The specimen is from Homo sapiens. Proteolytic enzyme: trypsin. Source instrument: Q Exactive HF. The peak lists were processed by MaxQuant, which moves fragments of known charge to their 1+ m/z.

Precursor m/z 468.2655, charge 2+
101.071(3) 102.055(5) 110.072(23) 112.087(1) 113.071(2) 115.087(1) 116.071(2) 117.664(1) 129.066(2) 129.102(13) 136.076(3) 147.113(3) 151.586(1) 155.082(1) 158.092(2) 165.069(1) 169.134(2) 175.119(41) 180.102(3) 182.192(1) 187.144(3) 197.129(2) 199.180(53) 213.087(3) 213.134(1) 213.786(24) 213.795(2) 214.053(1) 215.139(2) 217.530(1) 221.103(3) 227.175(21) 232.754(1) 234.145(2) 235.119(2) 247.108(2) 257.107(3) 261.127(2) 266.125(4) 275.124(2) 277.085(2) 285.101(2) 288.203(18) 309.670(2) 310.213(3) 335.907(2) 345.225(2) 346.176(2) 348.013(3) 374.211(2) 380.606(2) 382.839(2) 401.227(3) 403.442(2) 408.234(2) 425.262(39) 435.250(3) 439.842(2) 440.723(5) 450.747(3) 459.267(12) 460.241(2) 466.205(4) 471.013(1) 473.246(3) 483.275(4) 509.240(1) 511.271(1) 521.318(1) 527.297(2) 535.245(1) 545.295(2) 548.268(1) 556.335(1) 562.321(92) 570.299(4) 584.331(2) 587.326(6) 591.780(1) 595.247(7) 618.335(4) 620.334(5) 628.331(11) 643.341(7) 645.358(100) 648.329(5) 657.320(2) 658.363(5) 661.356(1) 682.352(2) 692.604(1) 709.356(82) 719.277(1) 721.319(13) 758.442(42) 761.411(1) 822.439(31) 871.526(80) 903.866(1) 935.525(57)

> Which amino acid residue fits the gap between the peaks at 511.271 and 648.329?
The peaks are 137.058 apart, matching histidine (H) with residue mass 137.059.

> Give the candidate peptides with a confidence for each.
  LLM(+15.99)HHIR: 99%

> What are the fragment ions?
110.072 [H immonium]; 112.087 [R-17 immonium]; 158.092 [y1-17]; 175.119 [y1]; 199.180 [a2]; 227.175 [b2]; 257.107 [M(+15.99)H-28 internal]; 261.127 [LM(+15.99) internal]; 275.124 [HH internal]; 285.101 [M(+15.99)H internal]; 288.203 [y2]; 310.213 [b3-64]; 374.211 [b3]; 408.234 [y3-17]; 425.262 [y3]; 483.275 [a4]; 511.271 [b4]; 535.245 [LM(+15.99)HH internal]; 545.295 [y4-17]; 562.321 [y4]; 584.331 [b5-64]; 620.334 [a5]; 645.358 [y5-64]; 648.329 [b5]; 709.356 [y5]; 758.442 [y6-64]; 761.411 [b6]; 822.439 [y6]; 935.525 [parent]

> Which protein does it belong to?
Dynamin-1-like protein (DNM1L, O00429), residues 292 to 298.

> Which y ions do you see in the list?
y1, y2, y3, y4, y5 and y6.

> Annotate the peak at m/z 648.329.
The peak at m/z 648.329 belongs to b5, i.e. the first 5 residues (LLMHH), charge 1+.

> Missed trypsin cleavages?
Missed sites: 0.